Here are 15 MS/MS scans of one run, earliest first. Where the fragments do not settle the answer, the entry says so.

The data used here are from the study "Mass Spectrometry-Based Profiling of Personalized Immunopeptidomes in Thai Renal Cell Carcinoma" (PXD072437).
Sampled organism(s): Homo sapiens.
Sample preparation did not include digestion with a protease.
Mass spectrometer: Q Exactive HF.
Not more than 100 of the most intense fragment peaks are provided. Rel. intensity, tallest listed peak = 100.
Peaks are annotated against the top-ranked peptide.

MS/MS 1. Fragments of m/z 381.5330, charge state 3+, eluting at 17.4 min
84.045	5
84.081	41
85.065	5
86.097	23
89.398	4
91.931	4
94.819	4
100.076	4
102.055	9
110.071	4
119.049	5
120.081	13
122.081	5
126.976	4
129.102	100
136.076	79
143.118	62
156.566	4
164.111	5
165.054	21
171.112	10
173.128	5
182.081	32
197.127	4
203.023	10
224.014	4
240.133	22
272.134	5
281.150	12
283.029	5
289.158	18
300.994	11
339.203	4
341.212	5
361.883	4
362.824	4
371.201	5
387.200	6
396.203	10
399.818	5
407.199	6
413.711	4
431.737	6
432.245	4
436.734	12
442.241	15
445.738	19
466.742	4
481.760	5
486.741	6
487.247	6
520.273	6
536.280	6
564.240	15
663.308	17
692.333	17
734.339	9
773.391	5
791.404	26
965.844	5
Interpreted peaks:
* 84.05 = E-H2O immonium
* 84.08 = K-NH3 immonium
* 102.06 = E immonium
* 136.08 = Y immonium
* 143.12 = a2+
* 164.11 = b3++
* 171.11 = b2+
* 182.08 = y1+
* 281.15 = y2+
* 371.20 = internal-VRD
* 442.24 = b4+
* 486.74 = y7++
* 487.25 = y7++ isotope
* 520.27 = y4-H2O+
* 536.28 = y8++
* 564.24 = internal-RDYE
* 734.34 = b6+
Best candidate: AVRDYEKVY, 0.99
Modified residues: none | Elemental formula: C52H79N13O16 | Explained intensity: 42% | Precursor neutral mass: 1141.577 Da

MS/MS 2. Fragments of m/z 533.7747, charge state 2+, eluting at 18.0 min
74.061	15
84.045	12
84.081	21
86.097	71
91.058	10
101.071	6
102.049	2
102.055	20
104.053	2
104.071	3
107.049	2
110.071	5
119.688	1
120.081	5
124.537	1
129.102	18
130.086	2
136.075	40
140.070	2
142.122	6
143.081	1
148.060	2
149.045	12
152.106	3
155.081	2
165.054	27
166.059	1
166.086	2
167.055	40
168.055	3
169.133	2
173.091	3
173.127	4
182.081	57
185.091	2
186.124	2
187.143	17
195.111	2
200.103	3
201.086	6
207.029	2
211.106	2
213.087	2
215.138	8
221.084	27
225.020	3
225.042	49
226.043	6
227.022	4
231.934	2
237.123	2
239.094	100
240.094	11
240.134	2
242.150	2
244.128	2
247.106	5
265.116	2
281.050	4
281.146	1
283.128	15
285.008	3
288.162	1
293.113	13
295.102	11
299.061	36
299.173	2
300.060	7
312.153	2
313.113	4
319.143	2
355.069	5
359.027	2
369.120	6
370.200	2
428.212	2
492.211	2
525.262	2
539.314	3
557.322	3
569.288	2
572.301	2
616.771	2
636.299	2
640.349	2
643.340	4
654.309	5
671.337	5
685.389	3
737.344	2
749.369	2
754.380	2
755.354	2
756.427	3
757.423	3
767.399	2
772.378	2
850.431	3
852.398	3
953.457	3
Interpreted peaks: none made
Best candidate: unidentified
Precursor neutral mass: 1065.535 Da

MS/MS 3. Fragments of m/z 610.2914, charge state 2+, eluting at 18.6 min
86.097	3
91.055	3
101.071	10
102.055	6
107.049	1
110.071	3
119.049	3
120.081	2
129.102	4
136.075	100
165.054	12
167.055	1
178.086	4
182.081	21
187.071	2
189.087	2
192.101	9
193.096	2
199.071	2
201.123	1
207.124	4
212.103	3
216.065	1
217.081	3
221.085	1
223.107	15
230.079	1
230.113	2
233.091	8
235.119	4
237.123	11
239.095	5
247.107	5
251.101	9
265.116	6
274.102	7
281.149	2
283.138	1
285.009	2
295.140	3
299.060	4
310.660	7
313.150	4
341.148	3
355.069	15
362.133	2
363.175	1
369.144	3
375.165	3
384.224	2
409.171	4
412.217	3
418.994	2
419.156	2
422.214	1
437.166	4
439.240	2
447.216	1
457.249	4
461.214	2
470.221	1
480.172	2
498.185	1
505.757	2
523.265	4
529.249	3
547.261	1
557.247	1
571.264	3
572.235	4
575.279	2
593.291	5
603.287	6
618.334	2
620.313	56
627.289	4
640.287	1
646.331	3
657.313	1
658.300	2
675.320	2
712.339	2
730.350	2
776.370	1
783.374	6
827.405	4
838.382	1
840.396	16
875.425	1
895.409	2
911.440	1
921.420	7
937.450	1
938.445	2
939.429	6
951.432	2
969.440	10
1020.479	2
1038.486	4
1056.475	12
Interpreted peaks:
* 101.07 = Q immonium
* 110.07 = H immonium
* 136.08 = Y immonium
* 182.08 = y1+
* 237.12 = a2+
* 247.11 = b2-H2O+
* 265.12 = b2+
* 281.15 = y2+
* 295.14 = internal-PNT-H2O
* 313.15 = internal-PNT
* 363.18 = internal-QPH
* 375.17 = b3-H2O+
* 412.22 = internal-PNTV
* 461.21 = b8-H2O++
* 470.22 = b8++
* 547.26 = internal-PHPNT
* 575.28 = y5-H2O+
* 593.29 = y5+
* 627.29 = b5+
* 646.33 = internal-PHPNTV
* 712.34 = y6-H2O+
* 730.35 = y6+
* 827.41 = y7+
* 838.38 = b7+
* 911.44 = a8+
* 921.42 = b8-H2O+
* 937.45 = y8-H2O+
* 938.45 = y8-NH3+
* 939.43 = b8+
* 1020.48 = b9-H2O+
* 1038.49 = b9+
Best candidate: YTQPHPNTVY, 0.99
Modified residues: none | Elemental formula: C56H78N14O17 | Explained intensity: 41% | Precursor neutral mass: 1218.568 Da

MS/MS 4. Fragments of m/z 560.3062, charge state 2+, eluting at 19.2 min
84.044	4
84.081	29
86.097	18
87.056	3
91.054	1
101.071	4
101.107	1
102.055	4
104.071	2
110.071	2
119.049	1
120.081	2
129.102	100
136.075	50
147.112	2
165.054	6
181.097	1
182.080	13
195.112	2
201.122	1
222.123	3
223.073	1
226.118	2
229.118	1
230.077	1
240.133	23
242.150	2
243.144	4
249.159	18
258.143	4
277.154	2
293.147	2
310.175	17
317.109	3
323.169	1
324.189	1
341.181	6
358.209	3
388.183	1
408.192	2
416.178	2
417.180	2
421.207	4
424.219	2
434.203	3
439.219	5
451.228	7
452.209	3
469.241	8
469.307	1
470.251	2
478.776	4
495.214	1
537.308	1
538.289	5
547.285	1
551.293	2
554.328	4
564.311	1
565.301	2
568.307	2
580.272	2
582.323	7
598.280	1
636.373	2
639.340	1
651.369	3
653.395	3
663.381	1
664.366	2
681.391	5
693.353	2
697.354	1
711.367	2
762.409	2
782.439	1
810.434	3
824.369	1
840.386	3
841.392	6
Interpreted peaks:
* 84.04 = a1+
* 84.08 = K-NH3 immonium
* 86.10 = L/I immonium
* 101.07 = Q immonium
* 101.11 = K immonium
* 102.06 = E immonium
* 136.08 = Y immonium
* 182.08 = y1+
* 226.12 = b4-H2O++
* 293.15 = y2-NH3+
* 310.18 = y2+
* 323.17 = b3-H2O+
* 341.18 = b3+
* 358.21 = internal-TKQ
* 421.21 = y3-H2O+
* 439.22 = y3+
* 451.23 = b4-H2O+
* 452.21 = b4-NH3+
* 469.24 = b4+
* 469.31 = internal-KQIV
* 470.25 = b4+ isotope
* 538.29 = y4+
* 554.33 = a5+
* 564.31 = b5-H2O+
* 565.30 = b5-NH3+
* 582.32 = b5+
* 651.37 = y5+
* 653.40 = a6+
* 663.38 = b6-H2O+
* 664.37 = b6-NH3+
* 681.39 = b6+
* 782.44 = a7+
* 810.43 = b7+
Best candidate: (-17.03)-QTKQIVEKY, 0.98
Modified residues: cyclisation to pyroglutamate on the N-terminus | Elemental formula: C51H82N12O16 | Explained intensity: 49% | Precursor neutral mass: 1118.598 Da

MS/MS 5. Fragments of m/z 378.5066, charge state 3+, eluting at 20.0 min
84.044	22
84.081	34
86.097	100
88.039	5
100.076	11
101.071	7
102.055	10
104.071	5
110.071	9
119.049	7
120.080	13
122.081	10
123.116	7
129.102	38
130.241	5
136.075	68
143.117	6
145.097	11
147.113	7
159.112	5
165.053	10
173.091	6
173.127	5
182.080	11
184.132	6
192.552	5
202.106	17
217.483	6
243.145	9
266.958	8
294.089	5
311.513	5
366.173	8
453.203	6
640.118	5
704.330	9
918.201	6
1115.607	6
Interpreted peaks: none made
Best candidate: no peptide assigned
Precursor neutral mass: 1132.498 Da

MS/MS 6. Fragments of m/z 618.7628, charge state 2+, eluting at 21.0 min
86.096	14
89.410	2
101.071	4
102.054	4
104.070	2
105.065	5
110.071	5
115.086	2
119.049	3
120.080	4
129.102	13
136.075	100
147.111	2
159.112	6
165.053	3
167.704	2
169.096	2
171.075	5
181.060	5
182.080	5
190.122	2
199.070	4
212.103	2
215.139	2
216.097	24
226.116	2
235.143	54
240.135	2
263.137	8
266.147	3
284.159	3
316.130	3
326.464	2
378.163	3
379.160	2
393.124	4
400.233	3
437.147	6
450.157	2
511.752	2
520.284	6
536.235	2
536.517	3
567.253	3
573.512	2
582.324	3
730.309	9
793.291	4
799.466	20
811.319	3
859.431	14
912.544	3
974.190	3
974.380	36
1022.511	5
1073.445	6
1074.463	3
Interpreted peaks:
* 102.05 = E immonium
* 136.08 = Y immonium
* 182.08 = y1+
* 235.14 = a2+
* 263.14 = b2+
* 378.16 = b3+
* 567.25 = y4+
* 730.31 = y5+
* 974.38 = y7+
* 1073.45 = y8+
* 1074.46 = y8+ isotope
Best candidate: YVDEYRNDY, 0.90
Modified residues: none | Elemental formula: C55H73N13O20 | Explained intensity: 51% | Precursor neutral mass: 1235.511 Da

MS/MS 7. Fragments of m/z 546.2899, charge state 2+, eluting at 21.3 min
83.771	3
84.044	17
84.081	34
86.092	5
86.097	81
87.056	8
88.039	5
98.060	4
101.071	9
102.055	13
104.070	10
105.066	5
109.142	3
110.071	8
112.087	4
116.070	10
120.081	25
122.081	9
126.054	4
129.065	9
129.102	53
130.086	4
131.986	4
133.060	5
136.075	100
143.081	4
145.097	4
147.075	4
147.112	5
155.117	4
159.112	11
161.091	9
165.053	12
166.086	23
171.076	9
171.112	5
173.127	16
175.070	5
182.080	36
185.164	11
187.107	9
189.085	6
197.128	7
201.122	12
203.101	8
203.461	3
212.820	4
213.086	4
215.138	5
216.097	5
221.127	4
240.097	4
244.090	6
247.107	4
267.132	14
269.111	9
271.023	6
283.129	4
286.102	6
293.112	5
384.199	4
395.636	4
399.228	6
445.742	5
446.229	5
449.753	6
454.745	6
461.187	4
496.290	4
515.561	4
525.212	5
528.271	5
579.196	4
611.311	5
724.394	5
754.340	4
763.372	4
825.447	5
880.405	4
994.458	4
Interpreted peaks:
* 84.04 = a1+
* 84.08 = K-NH3 immonium
* 86.10 = L/I immonium
* 88.04 = D immonium
* 101.07 = Q immonium
* 120.08 = F immonium
* 166.09 = y1+
* 240.10 = b2+
* 267.13 = y2+
* 454.75 = b8-H2O++
* 496.29 = b4+
* 611.31 = b5+
* 724.39 = b6+
* 825.45 = b7+
Best candidate: (-17.03)-QQKKDLTTF, 0.99
Modified residues: cyclisation to pyroglutamate on the N-terminus | Elemental formula: C49H78N12O16 | Explained intensity: 29% | Precursor neutral mass: 1090.565 Da

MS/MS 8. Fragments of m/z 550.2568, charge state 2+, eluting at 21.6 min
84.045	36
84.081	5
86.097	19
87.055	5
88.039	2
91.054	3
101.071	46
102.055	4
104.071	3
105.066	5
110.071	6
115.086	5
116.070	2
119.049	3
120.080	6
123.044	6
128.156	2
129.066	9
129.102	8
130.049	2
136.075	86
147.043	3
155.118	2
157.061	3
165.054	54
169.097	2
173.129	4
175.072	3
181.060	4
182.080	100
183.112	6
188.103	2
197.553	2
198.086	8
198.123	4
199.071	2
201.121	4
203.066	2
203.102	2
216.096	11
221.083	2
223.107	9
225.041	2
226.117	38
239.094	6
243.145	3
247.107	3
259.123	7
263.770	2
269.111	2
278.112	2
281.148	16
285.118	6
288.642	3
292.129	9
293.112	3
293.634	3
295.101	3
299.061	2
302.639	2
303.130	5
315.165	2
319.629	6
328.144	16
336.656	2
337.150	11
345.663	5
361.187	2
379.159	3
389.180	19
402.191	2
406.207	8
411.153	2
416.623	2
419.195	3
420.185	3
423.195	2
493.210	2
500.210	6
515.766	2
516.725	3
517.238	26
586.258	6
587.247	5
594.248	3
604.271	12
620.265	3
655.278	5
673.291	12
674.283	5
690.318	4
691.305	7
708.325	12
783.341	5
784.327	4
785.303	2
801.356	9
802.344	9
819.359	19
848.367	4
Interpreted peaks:
* 84.05 = Q-NH3 immonium
* 101.07 = Q immonium
* 136.08 = Y immonium
* 157.06 = internal-SS-H2O
* 175.07 = internal-SS
* 182.08 = y1+
* 188.10 = internal-QS-CO
* 198.09 = internal-QS-H2O
* 198.12 = a2+
* 216.10 = internal-QS
* 226.12 = b2+
* 281.15 = y2+
* 285.12 = internal-QSS-H2O
* 292.13 = internal-QY
* 303.13 = internal-QSS
* 315.17 = internal-SQV
* 361.19 = a3+
* 379.16 = internal-YQS
* 389.18 = b3+
* 402.19 = internal-SSQV
* 420.19 = internal-QYQ
* 500.21 = b4-NH3+
* 517.24 = b4+
* 586.26 = b5-H2O+
* 587.25 = b5-NH3+
* 604.27 = b5+
* 673.29 = b6-H2O+
* 674.28 = b6-H2O+ isotope
* 691.31 = b6+
* 819.36 = b7+
Best candidate: PQYQSSQVY, 0.98
Modified residues: none | Elemental formula: C49H70N12O17 | Explained intensity: 58% | Precursor neutral mass: 1098.499 Da

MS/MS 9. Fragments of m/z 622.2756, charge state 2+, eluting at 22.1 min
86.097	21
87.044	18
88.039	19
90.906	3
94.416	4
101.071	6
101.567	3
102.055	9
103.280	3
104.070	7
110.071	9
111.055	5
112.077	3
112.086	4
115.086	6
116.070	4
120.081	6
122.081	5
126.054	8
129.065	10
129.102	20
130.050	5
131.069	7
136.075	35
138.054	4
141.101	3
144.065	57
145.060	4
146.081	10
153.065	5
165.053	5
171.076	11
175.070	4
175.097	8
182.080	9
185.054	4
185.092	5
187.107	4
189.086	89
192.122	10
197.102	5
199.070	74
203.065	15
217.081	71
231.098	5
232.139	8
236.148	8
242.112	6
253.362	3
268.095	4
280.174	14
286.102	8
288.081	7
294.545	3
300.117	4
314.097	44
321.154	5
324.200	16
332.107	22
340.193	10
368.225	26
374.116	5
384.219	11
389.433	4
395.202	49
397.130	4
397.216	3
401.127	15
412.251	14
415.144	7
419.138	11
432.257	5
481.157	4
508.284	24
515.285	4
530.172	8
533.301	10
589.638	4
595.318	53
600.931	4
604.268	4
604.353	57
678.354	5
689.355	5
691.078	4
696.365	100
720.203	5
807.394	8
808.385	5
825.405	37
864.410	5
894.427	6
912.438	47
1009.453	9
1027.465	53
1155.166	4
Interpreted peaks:
* 86.10 = L/I immonium
* 88.04 = a1+
* 102.06 = E immonium
* 112.09 = R-NH3 immonium
* 136.08 = Y immonium
* 175.07 = internal-DS-CO
* 182.08 = y1+
* 185.05 = internal-DS-H2O
* 189.09 = a2+
* 199.07 = b2-H2O+
* 203.07 = internal-DS
* 217.08 = b2+
* 231.10 = internal-ET
* 314.10 = b3-H2O+
* 321.15 = y2-NH3+
* 332.11 = b3+
* 395.20 = y3+
* 401.13 = b4-H2O+
* 419.14 = b4+
* 508.28 = y4+
* 530.17 = b5-H2O+
* 595.32 = y5+
* 678.35 = y6-H2O+
* 696.37 = y6+
* 807.39 = y7-H2O+
* 808.39 = y7-NH3+
* 825.41 = y7+
* 894.43 = y8-H2O+
* 912.44 = y8+
* 1009.45 = y9-H2O+
* 1027.47 = y9+
Best candidate: DTDSETSLGRY, 0.99
Modified residues: none | Elemental formula: C50H78N14O23 | Explained intensity: 61% | Precursor neutral mass: 1242.537 Da

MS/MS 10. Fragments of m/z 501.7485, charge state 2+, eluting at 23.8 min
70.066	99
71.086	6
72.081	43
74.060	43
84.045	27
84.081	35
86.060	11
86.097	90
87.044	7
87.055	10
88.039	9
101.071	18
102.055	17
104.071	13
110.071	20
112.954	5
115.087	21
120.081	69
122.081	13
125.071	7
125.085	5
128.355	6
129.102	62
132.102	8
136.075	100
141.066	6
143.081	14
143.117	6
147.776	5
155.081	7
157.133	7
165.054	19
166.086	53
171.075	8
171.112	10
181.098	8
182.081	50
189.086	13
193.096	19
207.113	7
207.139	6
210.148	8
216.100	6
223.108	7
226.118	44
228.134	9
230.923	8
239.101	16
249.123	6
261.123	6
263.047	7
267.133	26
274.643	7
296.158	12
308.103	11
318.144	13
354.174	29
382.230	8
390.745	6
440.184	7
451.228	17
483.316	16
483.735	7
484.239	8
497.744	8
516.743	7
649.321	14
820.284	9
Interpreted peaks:
* 70.07 = P immonium
* 74.06 = T immonium
* 84.05 = Q-NH3 immonium
* 101.07 = Q immonium
* 120.08 = F immonium
* 166.09 = y1+
* 226.12 = b2+
* 249.12 = y2-H2O+
* 267.13 = y2+
* 296.16 = internal-PPT
* 354.17 = b3+
* 451.23 = b4+
* 484.24 = internal-PPTST
Best candidate: PQQPPTSTF, 0.98
Modified residues: none | Elemental formula: C45H67N11O15 | Explained intensity: 35% | Precursor neutral mass: 1001.482 Da

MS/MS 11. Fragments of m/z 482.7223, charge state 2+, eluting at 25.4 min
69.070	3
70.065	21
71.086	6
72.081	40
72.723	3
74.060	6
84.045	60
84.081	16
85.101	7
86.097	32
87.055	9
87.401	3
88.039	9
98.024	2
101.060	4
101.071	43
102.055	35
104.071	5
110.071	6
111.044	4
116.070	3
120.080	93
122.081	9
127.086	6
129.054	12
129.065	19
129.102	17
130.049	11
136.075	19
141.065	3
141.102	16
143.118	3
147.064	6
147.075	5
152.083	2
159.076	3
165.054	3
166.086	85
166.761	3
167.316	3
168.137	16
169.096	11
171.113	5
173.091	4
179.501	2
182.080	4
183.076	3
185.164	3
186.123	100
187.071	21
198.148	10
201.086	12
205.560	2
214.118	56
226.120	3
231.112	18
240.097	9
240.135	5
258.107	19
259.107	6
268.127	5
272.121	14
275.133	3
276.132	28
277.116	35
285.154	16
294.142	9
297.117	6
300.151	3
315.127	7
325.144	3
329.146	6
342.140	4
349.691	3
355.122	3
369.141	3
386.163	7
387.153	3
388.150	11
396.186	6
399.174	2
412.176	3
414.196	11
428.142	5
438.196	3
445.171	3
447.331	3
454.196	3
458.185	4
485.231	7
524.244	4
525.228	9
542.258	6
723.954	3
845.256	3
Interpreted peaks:
* 72.08 = V immonium
* 84.05 = E-H2O immonium
* 87.06 = a1+
* 101.07 = Q immonium
* 102.06 = E immonium
* 120.08 = F immonium
* 129.07 = internal-AG
* 143.12 = internal-VA-CO
* 159.08 = internal-GE-CO
* 166.09 = y1+
* 171.11 = internal-VA
* 173.09 = internal-AE-CO
* 183.08 = internal-AE-H2O
* 186.12 = a2+
* 187.07 = internal-GE
* 201.09 = internal-AE
* 214.12 = b2+
* 240.10 = internal-EQ-H2O
* 258.11 = internal-EQ
* 259.11 = internal-EQ isotope
* 268.13 = b3-NH3+
* 272.12 = internal-AEA
* 276.13 = y2-H2O+
* 277.12 = y2-NH3+
* 285.15 = b3+
* 294.14 = y2+
* 297.12 = internal-GEQ-H2O
* 300.15 = internal-VAE
* 315.13 = internal-GEQ
* 329.15 = internal-AEAG
* 386.16 = internal-AGEQ
* 387.15 = internal-EAGE
* 396.19 = b4-H2O+
* 414.20 = b4+
* 485.23 = b5+
* 524.24 = b6-H2O+
* 525.23 = b6-NH3+
* 542.26 = b6+
Best candidate: NVAEAGEQF, 0.95
Modified residues: none | Elemental formula: C41H61N11O16 | Explained intensity: 68% | Precursor neutral mass: 963.430 Da

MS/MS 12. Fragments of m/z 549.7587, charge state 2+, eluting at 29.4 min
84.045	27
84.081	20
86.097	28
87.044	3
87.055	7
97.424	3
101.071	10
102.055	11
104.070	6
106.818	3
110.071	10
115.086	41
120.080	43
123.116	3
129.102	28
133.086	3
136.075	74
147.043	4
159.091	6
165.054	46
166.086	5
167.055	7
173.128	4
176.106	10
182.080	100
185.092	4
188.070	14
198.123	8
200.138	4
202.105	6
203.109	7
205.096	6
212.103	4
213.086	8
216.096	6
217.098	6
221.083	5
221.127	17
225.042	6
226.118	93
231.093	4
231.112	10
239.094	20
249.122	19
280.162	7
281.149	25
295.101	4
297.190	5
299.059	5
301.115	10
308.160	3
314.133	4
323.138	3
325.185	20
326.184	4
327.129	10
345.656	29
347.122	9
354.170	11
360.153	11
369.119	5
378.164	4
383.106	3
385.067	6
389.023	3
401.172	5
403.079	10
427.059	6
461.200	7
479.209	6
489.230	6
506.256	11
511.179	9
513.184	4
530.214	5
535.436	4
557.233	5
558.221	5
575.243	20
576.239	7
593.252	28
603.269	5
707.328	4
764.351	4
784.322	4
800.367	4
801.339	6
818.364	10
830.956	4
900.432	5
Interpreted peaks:
* 84.05 = E-H2O immonium
* 87.06 = N immonium
* 101.07 = Q immonium
* 102.06 = E immonium
* 120.08 = F immonium
* 136.08 = Y immonium
* 182.08 = y1+
* 221.13 = a2+
* 231.11 = b2-H2O+
* 249.12 = b2+
* 281.15 = y2+
* 325.19 = internal-PQV
* 326.18 = internal-PQV isotope
* 360.15 = b3-H2O+
* 378.16 = b3+
* 461.20 = b4-H2O+
* 479.21 = b4+
* 489.23 = y4-NH3+
* 506.26 = y4+
* 575.24 = b5-H2O+
* 576.24 = b5-H2O+ isotope
* 593.25 = b5+
* 603.27 = y5-NH3+
* 801.34 = b7-NH3+
* 818.36 = b7+
Best candidate: FTETNPQVY, 0.99
Modified residues: none | Elemental formula: C50H71N11O17 | Explained intensity: 44% | Precursor neutral mass: 1097.503 Da

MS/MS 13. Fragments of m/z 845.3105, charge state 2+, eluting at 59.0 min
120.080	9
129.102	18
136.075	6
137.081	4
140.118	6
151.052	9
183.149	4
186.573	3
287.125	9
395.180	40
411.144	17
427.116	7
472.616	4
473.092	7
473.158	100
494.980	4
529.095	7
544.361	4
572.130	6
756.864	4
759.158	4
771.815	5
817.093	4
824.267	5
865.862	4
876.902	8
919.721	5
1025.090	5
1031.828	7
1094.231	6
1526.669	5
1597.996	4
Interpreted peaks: none made
Best candidate: no reliable match
Precursor neutral mass: 1688.606 Da

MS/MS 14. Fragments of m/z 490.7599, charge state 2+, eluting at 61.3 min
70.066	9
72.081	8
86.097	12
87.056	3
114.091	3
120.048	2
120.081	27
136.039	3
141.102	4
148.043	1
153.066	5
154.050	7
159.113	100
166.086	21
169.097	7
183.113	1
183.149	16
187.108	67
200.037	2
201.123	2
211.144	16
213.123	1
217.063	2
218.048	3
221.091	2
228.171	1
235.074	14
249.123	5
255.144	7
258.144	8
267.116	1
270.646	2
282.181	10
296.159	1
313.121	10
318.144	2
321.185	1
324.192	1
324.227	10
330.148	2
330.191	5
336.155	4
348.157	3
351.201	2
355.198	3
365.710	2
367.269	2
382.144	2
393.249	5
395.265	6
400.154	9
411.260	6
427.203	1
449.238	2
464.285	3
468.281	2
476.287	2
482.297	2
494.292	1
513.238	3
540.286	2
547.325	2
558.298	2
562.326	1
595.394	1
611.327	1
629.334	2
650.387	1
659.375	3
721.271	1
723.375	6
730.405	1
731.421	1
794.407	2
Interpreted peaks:
* 70.07 = P immonium
* 72.08 = V immonium
* 86.10 = L/I immonium
* 120.08 = F immonium
* 159.11 = a2+
* 166.09 = y1+
* 169.10 = b2-H2O+
* 183.11 = internal-LS-H2O
* 183.15 = internal-PI-CO
* 187.11 = b2+
* 201.12 = internal-LS
* 211.14 = internal-PI
* 217.06 = internal-SM(+15.99)-H2O
* 235.07 = internal-SM(+15.99)
* 249.12 = y2-CH4SO+
* 258.14 = b3+
* 282.18 = internal-API
* 313.12 = y2+
* 324.23 = internal-PIL
* 330.15 = internal-LSM(+15.99)-H2O
* 336.16 = y3-CH4SO+
* 348.16 = internal-LSM(+15.99)
* 355.20 = b4+
* 382.14 = y3-H2O+
* 395.27 = internal-APIL
* 400.15 = y3+
* 411.26 = internal-PILS
* 449.24 = y4-CH4SO+
* 468.28 = b5+
* 513.24 = y4+
* 558.30 = internal-PILSM(+15.99)
* 562.33 = y5-CH4SO+
* 650.39 = b7-H2O+
* 659.38 = y6-CH4SO+
* 723.38 = y6+
* 730.41 = y7-CH4SO+
* 794.41 = y7+
Best candidate: SVAPILSM(+15.99)F, 0.99
Modified residues: oxidation on M8 | Elemental formula: C45H73N9O13S | Explained intensity: 82% | Precursor neutral mass: 979.505 Da

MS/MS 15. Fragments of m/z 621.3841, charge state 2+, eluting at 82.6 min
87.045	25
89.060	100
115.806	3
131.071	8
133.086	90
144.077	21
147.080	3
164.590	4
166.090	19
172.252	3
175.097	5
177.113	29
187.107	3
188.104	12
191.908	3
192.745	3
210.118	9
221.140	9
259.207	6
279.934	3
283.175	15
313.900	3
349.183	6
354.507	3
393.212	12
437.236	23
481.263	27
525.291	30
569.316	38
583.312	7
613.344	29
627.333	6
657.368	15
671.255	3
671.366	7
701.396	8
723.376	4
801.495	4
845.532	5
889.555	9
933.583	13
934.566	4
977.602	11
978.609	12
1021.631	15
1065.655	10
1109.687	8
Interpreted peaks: none made
Best candidate: not identified
Precursor neutral mass: 1240.754 Da